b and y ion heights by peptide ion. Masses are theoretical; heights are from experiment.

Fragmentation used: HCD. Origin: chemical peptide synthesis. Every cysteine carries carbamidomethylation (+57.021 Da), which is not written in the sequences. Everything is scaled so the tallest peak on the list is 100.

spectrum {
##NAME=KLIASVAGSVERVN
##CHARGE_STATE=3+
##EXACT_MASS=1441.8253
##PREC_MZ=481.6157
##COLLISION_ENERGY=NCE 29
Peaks
peak 133.0608 18 <y1>
peak 232.1292 3 <y2>
peak 242.1863 3 <b2>
peak 306.7076 2 <b6^2>
peak 308.6743 14 <y5^2>
peak 342.2262 9 <b7^2>
peak 352.1903 6 <y6^2>
peak 355.2704 5 <b3>
peak 370.7369 2 <b8^2>
peak 380.7010 5 <y7^2>
peak 388.2303 14 <y3>
peak 414.2529 3 <b9^2>
peak 416.2196 3 <y8^2>
peak 426.3075 6 <b4>
peak 513.3395 32 <b5>
peak 517.2729 100 <y4>
peak 601.3304 1 <y12^2>
peak 606.3589 7 <b12^2>
peak 612.4079 70 <b6>
peak 616.3413 38 <y5>
peak 655.8932 4 <b13^2>
peak 683.4450 14 <b7>
peak 703.3734 24 <y6>
peak 740.4665 13 <b8>
peak 760.3948 57 <y7>
peak 827.4985 14 <b9>
peak 831.4319 15 <y8>
peak 926.5670 1 <b10>
}

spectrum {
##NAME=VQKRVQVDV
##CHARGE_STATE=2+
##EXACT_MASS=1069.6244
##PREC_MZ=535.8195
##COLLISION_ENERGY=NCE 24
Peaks
peak 118.0863 1 <y1>
peak 228.1343 15 <b2>
peak 233.1132 9 <y2>
peak 332.1816 5 <y3>
peak 370.2323 3 <b6^2>
peak 419.7665 45 <b7^2>
peak 422.2560 4 <y7^2>
peak 460.2402 1 <y4>
peak 477.2800 100 <b8^2>
peak 486.2853 45 <y8^2>
peak 512.3303 3 <b4>
peak 559.3086 1 <y5>
peak 611.3987 7 <b5>
peak 715.4097 7 <y6>
peak 739.4573 12 <b6>
peak 838.5258 8 <b7>
peak 843.5047 23 <y7>
peak 953.5527 3 <b8>
peak 971.5632 2 <y8>
}

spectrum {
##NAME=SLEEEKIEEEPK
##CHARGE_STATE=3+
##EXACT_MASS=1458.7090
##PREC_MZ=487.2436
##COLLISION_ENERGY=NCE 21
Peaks
peak 201.1234 12 <b2>
peak 244.1656 3 <y2>
peak 330.1660 1 <b3>
peak 358.6767 1 <b6^2>
peak 372.6924 1 <y6^2>
peak 373.2082 1 <y3>
peak 436.7398 1 <y7^2>
peak 459.2086 1 <b4>
peak 479.7400 1 <b8^2>
peak 501.2611 4 <y8^2>
peak 502.2508 1 <y4>
peak 565.7824 9 <y9^2>
peak 588.2512 1 <b5>
peak 608.7826 1 <b10^2>
peak 630.3037 100 <y10^2>
peak 631.2933 2 <y5>
peak 686.8458 3 <y11^2>
peak 716.3461 1 <b6>
peak 744.3774 1 <y6>
}

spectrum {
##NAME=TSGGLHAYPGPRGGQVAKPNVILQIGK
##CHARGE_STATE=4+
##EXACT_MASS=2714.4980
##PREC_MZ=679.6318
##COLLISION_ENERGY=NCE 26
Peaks
peak 147.1128 18 <y1>
peak 189.0870 10 <b2>
peak 204.1343 45 <y2>
peak 303.1299 12 <b4>
peak 317.2183 18 <y3>
peak 416.2140 13 <b5>
peak 427.2747 2 <y12^3>
peak 445.2769 6 <y4>
peak 479.5725 2 <b15^3>
peak 491.3082 100 <y9^2>
peak 536.2744 1 <b17^3>
peak 553.2729 21 <b6>
peak 555.3557 9 <y10^2>
peak 558.3610 16 <y5>
peak 597.8044 2 <b12^2>
peak 611.3236 11 <b19^3>
peak 624.3100 17 <b7>
peak 626.3151 1 <b13^2>
peak 643.7180 20 <y19^3>
peak 649.3379 5 <b20^3>
peak 671.4450 14 <y6>
peak 682.3607 13 <b21^3>
peak 698.0724 20 <y20^3>
peak 718.8551 15 <b15^2>
peak 720.0554 16 <b22^3>
peak 721.7514 38 <y21^3>
peak 757.7501 8 <b23^3>
peak 767.4377 43 <y22^3>
peak 768.3893 30 <b16^2>
peak 770.5134 8 <y7>
peak 787.3734 13 <b8>
peak 800.4363 16 <b24^3>
peak 803.9079 60 <b17^2>
peak 805.1324 3 <y23^3>
peak 824.1396 2 <y24^3>
peak 838.1310 10 <b25^3>
peak 843.1467 13 <y25^3>
peak 857.1381 4 <b26^3>
peak 867.9553 37 <b18^2>
peak 884.5564 5 <y8>
peak 981.6091 32 <y9>
peak 1046.6050 3 <y20^2>
}

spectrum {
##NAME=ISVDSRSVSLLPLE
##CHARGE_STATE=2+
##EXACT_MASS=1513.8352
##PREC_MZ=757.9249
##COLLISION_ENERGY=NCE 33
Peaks
peak 148.0604 10 <y1>
peak 201.1234 5 <b2>
peak 261.1445 19 <y2>
peak 358.1973 93 <y3>
peak 466.2458 3 <b9^2>
peak 471.2813 8 <y4>
peak 522.7878 3 <b10^2>
peak 579.3299 2 <b11^2>
peak 627.8563 3 <b12^2>
peak 658.3519 2 <b6>
peak 745.3839 2 <b7>
peak 844.4523 4 <b8>
peak 931.4843 12 <b9>
peak 1044.5684 32 <b10>
peak 1100.6310 2 <y10>
peak 1157.6525 100 <b11>
peak 1215.6580 3 <y11>
}

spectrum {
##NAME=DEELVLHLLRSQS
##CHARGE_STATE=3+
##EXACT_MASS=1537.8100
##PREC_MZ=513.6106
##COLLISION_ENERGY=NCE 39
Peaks
peak 106.0499 9 <y1>
peak 245.0768 55 <b2>
peak 321.1405 2 <y3>
peak 374.1194 13 <b3>
peak 420.7379 96 <y7^2>
peak 487.2035 2 <b4>
peak 526.8142 13 <y9^2>
peak 583.3562 12 <y10^2>
peak 590.3256 69 <y5>
peak 647.8775 6 <y11^2>
peak 703.4097 100 <y6>
peak 840.4686 70 <y7>
peak 953.5527 38 <y8>
peak 1052.6211 9 <y9>
}

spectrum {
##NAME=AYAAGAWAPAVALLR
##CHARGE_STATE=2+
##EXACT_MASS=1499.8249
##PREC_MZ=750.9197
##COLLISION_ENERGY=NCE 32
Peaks
peak 175.1190 8 <y1>
peak 235.1077 54 <b2>
peak 288.2030 2 <y2>
peak 306.1448 56 <b3>
peak 370.2449 5 <y7^2>
peak 377.1819 6 <b4>
peak 401.2871 3 <y3>
peak 405.7634 1 <y8^2>
peak 434.2034 14 <b5>
peak 472.3242 7 <y4>
peak 498.8031 1 <y9^2>
peak 505.2405 14 <b6>
peak 571.3926 2 <y5>
peak 642.4297 2 <y6>
peak 691.3198 7 <b7>
peak 739.4825 100 <y7>
peak 762.3569 6 <b8>
peak 810.5196 65 <y8>
peak 859.4097 1 <b9>
peak 996.5989 68 <y9>
peak 1067.6360 18 <y10>
peak 1124.6575 44 <y11>
peak 1195.6946 16 <y12>
peak 1266.7317 7 <y13>
}

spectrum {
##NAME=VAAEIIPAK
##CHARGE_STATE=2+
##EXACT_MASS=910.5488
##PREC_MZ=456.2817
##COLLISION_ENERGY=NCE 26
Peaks
peak 147.1128 12 <y1>
peak 171.1128 52 <b2>
peak 218.1499 3 <y2>
peak 242.1499 9 <b3>
peak 315.2027 61 <y3>
peak 371.2289 14 <y7^2>
peak 406.7475 2 <y8^2>
peak 428.2867 15 <y4>
peak 484.2766 3 <b5>
peak 541.3708 23 <y5>
peak 670.4134 23 <y6>
peak 741.4505 100 <y7>
peak 765.4505 5 <b8>
peak 812.4876 42 <y8>
}

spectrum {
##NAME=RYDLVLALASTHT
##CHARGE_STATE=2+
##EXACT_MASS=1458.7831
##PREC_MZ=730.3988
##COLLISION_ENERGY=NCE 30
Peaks
peak 120.0655 1 <y1>
peak 257.1244 100 <y2>
peak 320.1717 4 <b2>
peak 358.1721 21 <y3>
peak 380.7213 6 <b6^2>
peak 416.2398 29 <b7^2>
peak 435.1987 35 <b3>
peak 445.2041 22 <y4>
peak 472.7818 29 <b8^2>
peak 508.3004 17 <b9^2>
peak 516.2413 20 <y5>
peak 548.2827 6 <b4>
peak 551.8164 3 <b10^2>
peak 570.8166 1 <y11^2>
peak 602.3402 1 <b11^2>
peak 629.3253 12 <y6>
peak 647.3511 15 <b5>
peak 670.8697 31 <b12^2>
peak 700.3624 9 <y7>
peak 760.4352 23 <b6>
peak 813.4465 7 <y8>
peak 831.4723 42 <b7>
peak 912.5149 2 <y9>
peak 944.5564 27 <b8>
peak 1015.5935 29 <b9>
peak 1025.5990 6 <y10>
peak 1102.6255 25 <b10>
peak 1140.6259 1 <y11>
peak 1203.6732 67 <b11>
peak 1303.6892 2 <y12>
}

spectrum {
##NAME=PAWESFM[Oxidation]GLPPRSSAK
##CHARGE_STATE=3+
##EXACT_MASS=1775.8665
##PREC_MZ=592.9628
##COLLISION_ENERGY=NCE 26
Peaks
peak 147.1128 24 <y1>
peak 169.0972 33 <b2>
peak 218.1499 4 <y2>
peak 355.1765 5 <b3>
peak 371.7140 27 <y7^2>
peak 428.2560 5 <y8^2>
peak 456.7667 3 <y9^2>
peak 484.2191 10 <b4>
peak 571.2511 4 <b5>
peak 647.3347 33 <y12^2>
peak 711.8559 34 <y13^2>
peak 742.4206 100 <y7>
peak 804.8956 87 <y14^2>
peak 840.4141 48 <y15^2>
peak 922.3763 16 <b8>
}

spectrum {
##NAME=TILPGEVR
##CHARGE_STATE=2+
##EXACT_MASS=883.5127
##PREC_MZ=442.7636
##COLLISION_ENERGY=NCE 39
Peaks
peak 175.1190 74 <y1>
peak 215.1390 54 <b2>
peak 274.1874 27 <y2>
peak 279.1557 28 <y5^2>
peak 460.2514 19 <y4>
peak 557.3042 100 <y5>
peak 670.3882 34 <y6>
}